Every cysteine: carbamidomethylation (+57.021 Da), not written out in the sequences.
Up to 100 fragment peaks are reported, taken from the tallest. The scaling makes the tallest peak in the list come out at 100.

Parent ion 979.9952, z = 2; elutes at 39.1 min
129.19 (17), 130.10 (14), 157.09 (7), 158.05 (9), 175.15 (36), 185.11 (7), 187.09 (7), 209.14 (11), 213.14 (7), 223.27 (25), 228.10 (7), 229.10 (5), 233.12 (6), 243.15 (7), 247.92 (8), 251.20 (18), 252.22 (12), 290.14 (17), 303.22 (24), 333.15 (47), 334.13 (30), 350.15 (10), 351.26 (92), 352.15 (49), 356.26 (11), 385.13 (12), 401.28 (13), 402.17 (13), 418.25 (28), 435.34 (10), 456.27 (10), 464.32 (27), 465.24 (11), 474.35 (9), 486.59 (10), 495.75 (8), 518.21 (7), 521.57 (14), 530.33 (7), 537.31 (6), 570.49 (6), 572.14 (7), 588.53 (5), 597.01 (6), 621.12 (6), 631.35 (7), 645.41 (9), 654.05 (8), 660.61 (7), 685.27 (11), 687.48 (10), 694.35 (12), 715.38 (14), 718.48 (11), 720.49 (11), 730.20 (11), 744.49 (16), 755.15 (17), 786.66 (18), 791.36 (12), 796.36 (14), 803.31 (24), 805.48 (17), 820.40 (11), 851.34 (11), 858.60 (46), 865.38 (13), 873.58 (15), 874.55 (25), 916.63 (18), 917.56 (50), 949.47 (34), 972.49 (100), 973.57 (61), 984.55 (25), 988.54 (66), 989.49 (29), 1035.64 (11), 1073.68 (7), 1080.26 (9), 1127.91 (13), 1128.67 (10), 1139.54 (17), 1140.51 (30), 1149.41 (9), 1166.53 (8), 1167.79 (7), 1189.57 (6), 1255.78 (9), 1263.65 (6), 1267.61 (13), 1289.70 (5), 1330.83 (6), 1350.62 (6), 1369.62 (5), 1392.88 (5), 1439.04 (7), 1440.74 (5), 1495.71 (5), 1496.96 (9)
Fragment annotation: 351.26 b3; 333.15 b3-H2O; 418.25 y3; 464.32 b4; 984.55 y8-H2O; 303.22 y2; 803.31 b8-NH3; 129.19 y1-H2O; 1139.54 y9; 873.58 y15++; 401.28 y3-NH3; 820.40 b8; 465.24 b4 isotope; 687.48 b7-H2O; 570.49 y9++; 1495.71 y13
Ranking:
* NVHIGPSDHVAWLDDRK (prob. 0.99)
Modifications: none
Chemical formula: C86H131N27O26
Calculated monoisotopic mass: 1957.9759 Da
Precursor mass error: -0.0 ppm
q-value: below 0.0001
Protein match: Inositol-3-phosphate synthase (ino1, A0R7G6)
Residues: 264-280
Protein's organism: Mycolicibacterium smegmatis

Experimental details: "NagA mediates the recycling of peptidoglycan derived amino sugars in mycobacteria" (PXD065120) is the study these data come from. The sample was sourced from Mycolicibacterium smegmatis. Recorded for this sample: material: whole cells; medium: Middlebrook 7H9; time: mid-exponential phase (OD600 0.8); genotype: wild type. The peptides result from digestion with trypsin. Spectrometer: Orbitrap Fusion. The fragment scans are low resolution (about ±0.5 m/z).